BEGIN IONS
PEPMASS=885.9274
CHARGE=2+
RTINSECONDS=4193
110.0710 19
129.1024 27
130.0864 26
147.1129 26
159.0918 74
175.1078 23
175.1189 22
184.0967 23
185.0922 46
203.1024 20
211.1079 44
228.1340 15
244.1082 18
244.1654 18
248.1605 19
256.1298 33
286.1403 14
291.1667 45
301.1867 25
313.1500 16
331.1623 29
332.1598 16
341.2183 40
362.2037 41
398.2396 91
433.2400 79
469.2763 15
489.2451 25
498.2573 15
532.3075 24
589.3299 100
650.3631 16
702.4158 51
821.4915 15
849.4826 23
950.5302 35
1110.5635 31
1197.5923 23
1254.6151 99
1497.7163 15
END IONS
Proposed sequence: TTAGWGSC[Carbamidomethyl]TFIGVAAGSK
Reliability: near certain, 99%
Modified residues: carbamidomethylation on C8
Chemical formula: C77H119N21O25S
Monoisotopic mass: 1769.8407 Da
Cleavages seen: 15 of 17
Source protein: All-trans-retinol dehydrogenase [NAD(+)] ADH4 (ADH4, P08319)
Position in protein: 288-305
Taxon: Homo sapiens
Observed mass: 1769.840 Da
Order not fixed by the main ion series: G16-S17
Fragment annotation: 129.1024 [y(1)-H2O], 130.0864 [y(1)-NH3], 147.1129 [y(1)], 159.0918 [immonium W], 175.1078 [a(2)], 185.0922 [b(2)-H2O], 203.1024 [b(2)], 228.1340 [internal GVA], 244.1082 [internal GW], 256.1298 [b(3)-H2O], 291.1667 [y(3)], 313.1500 [b(4)-H2O], 331.1623 [b(4)], 341.2183 [internal IGVA], 362.2037 [y(4)], 433.2400 [y(5)], 532.3075 [y(6)], 589.3299 [y(7)], 702.4158 [y(8)], 849.4826 [y(9)], 950.5302 [y(10)], 1110.5635 [y(11)], 1197.5923 [y(12)], 1254.6151 [y(13)], 1497.7163 [y(15)]

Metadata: Source species: Homo sapiens. Experimental condition: clinical group: histologically normal; time: adult; material: liver; extract: SDS-PAGE gel protein fractionation; method: gel fractionation, LTQ Orbitrap Elite; fraction: 22. How were the ions fragmented? By HCD.